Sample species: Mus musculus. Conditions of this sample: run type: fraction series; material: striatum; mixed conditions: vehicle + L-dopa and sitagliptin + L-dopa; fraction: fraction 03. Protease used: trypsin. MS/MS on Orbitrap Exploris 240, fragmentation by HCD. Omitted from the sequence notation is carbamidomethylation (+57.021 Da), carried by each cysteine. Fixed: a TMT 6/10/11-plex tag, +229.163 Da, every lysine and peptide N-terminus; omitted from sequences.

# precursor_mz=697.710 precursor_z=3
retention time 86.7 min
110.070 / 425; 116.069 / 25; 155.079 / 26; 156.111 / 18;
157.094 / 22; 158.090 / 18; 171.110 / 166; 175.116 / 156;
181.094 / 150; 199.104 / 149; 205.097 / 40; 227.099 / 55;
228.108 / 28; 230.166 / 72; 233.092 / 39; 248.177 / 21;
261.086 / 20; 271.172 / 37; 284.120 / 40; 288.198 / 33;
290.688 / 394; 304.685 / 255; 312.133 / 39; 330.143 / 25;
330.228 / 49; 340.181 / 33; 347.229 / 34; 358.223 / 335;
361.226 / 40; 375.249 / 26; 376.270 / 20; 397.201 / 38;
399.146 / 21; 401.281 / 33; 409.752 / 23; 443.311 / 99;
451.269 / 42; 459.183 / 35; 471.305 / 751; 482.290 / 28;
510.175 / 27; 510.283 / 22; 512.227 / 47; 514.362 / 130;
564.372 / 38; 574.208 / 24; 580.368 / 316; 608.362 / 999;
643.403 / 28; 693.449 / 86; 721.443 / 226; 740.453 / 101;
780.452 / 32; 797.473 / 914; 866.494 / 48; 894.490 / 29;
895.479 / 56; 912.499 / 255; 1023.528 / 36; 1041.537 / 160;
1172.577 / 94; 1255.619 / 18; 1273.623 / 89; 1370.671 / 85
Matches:
  QLHIPTMEN(deam)GPELILR, 99%
Modified residues: deamidation on N9; Calculated mass: 2090.1397 Da; Cleavages seen: 15 of 15; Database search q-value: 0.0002; Protein match: Branched-chain-amino-acid aminotransferase, mitochondrial (Bcat2, O35855); Protein's organism: Mus musculus; Measured neutral mass: 2090.108 Da
Assignments: 608.362: b3, 797.473: y7, 471.305: b2, 110.070: imm(H), 358.223: b1, 580.368: a3, 304.685: b3++, 912.499: y8, 721.443: b4, 171.110: int(PT-CO), 1041.537: y9, 175.116: y1, 181.094: int(PT-H2O), 199.104: int(PT), 514.362: y4, 740.453: y6, 443.311: a2, 1172.577: y10, 1273.623: y11, 693.449: a4, 1370.671: y12, 230.166: cleaved tag, 895.479: y8-NH3, 227.099: int(PE), 330.228: a1, 451.269: b6-H2O++, 205.097: int(TM-CO), 284.120: int(GPE), 361.226: b4++, 312.133: int(PTM-H2O), 233.092: int(TM), 397.201: int(GPEL), 271.172: y2-NH3, 1023.528: y9-H2O, 459.183: int(PTME), 288.198: y2, 401.281: y3, 340.181: int(PEL), 780.452: y7-NH3, 894.490: y8-H2O, 643.403: y5, 155.079: int(GP), 330.143: int(PTM), 574.208: int(PTMEN(deam)), 409.752: b5++, 399.146: int(EN(deam)GP), 261.086: int(ME), 158.090: y1-NH3, 1255.619: y11-H2O